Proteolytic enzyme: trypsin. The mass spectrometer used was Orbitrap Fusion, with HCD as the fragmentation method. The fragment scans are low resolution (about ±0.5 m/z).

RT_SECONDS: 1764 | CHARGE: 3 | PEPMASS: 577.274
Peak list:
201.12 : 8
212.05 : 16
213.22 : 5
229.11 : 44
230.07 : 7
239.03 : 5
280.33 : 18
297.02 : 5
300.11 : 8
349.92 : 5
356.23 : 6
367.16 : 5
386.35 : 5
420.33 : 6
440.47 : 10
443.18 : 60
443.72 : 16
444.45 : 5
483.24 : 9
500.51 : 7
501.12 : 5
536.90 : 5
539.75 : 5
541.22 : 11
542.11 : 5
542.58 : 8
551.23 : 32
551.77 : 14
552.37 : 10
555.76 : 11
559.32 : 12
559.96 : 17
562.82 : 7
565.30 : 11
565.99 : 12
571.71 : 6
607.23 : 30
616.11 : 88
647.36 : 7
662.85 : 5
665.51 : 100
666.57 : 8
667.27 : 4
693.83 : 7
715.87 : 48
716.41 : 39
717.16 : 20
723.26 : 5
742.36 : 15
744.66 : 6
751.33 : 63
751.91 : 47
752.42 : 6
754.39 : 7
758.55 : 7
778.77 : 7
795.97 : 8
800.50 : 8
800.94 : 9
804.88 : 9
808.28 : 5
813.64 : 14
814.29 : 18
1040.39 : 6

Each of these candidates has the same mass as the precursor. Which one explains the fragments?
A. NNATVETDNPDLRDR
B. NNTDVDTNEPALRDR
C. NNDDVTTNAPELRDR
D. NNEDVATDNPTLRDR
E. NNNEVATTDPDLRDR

A
Matched fragment ions of the b and y series: 14 for A, 6 for B, 7 for C, 7 for D and 9 for E.

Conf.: 0.99
Peak identities: 559.32 = y4 | 280.33 = y4^2 | 386.35 = y6^2 | 443.18 = y7^2 | 551.23 = y9^2 | 616.11 = y10^2 | 665.51 = y11^2 | 715.87 = y12^2 | 751.33 = y13^2 | 229.11 = b2 | 300.11 = b3 | 541.22 = y4-H2O | 754.39 = y6-NH3 | 742.36 = y13-H2O^2 | 212.05 = b2-NH3 | 483.24 = b5-NH3 | 542.11 = y4-H2O+i